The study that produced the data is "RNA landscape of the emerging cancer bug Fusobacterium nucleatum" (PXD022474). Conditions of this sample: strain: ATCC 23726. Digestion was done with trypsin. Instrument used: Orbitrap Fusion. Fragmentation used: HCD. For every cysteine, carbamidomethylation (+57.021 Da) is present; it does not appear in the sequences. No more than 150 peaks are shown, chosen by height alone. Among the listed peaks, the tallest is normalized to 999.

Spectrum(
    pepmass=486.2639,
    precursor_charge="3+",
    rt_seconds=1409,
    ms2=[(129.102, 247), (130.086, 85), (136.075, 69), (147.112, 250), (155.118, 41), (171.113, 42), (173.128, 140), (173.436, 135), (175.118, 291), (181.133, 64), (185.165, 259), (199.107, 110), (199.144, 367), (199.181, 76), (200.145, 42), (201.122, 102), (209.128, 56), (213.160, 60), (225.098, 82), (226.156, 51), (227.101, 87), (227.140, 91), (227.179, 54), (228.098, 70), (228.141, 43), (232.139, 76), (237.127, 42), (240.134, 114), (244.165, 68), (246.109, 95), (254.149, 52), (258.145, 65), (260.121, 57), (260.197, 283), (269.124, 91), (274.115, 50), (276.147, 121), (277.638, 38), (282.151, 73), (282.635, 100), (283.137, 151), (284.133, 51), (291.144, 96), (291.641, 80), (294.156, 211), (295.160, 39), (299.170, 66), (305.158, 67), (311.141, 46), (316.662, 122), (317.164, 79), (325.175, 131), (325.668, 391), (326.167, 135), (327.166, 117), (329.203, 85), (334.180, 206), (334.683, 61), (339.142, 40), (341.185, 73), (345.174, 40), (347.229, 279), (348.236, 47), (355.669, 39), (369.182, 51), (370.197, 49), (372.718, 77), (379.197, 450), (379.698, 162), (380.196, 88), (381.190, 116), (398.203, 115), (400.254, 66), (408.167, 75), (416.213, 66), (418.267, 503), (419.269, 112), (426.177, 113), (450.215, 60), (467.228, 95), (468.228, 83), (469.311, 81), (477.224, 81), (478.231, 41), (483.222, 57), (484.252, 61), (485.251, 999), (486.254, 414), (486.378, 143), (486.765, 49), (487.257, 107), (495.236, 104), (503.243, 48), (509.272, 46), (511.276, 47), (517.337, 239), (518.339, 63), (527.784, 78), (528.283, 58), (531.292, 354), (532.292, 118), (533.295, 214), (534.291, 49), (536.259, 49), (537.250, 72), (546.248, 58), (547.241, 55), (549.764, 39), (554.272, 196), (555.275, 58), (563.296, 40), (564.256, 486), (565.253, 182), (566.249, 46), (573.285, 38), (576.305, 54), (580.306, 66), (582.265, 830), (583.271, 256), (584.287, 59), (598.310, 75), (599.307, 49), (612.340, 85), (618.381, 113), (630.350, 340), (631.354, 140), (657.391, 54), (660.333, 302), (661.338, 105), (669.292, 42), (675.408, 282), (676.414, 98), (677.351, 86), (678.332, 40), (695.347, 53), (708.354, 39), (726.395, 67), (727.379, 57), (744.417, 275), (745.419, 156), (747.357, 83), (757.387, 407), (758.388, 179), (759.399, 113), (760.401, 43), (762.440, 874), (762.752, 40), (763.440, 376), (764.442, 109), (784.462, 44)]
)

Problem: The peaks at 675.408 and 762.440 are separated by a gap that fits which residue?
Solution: The match is serine (S): gap 87.032, residue mass 87.032.

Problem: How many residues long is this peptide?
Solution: 15 residues in total.

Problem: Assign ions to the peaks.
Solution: a2 at 129.102, y1-NH3 at 130.086, y1 at 147.112, VA internal at 171.113, y4-NH3 2+ at 201.122, HS internal at 225.098, SGT-H2O internal at 228.098, ISG-H2O internal at 240.134, SGT internal at 246.109, ISG internal at 258.145, y2 at 260.197, b3-H2O at 276.147, b6-H2O 2+ at 282.635, b6 2+ at 291.641, b3 at 294.156, b3 isotope at 295.160, y7-H2O 2+ at 329.203, HSN internal at 339.142, y3 at 347.229, y8-H2O 2+ at 372.718, b4 at 381.190, y4-H2O at 400.254, y4 at 418.267, y4 isotope at 419.269, HSNS internal at 426.177, b5-H2O at 477.224, b5-H2O isotope at 478.231, b5 at 495.236, y5 at 517.337, y5 isotope at 518.339, a6 at 554.272, a6 isotope at 555.275, b6-H2O at 564.256, b6 at 582.265, b6 isotope at 583.271, y6 at 618.381, y7-H2O at 657.391, y7 at 675.408, y7 isotope at 676.414, b7-NH3 at 678.332, b7 at 695.347, y8-H2O at 744.417, y8-H2O isotope at 745.419, y8 at 762.440, y8 isotope at 763.440, y8 2nd isotope at 764.442

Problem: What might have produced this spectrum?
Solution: GVHSNSISGTVASLK, confident

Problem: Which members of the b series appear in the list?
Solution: b3, b4, b5, b6 and b7.

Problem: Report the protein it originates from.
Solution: Peptidase M16 inactive domain protein (HMPREF0397_0164, D5RAC9), residues 151 to 165.

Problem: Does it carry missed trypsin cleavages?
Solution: Count: 0.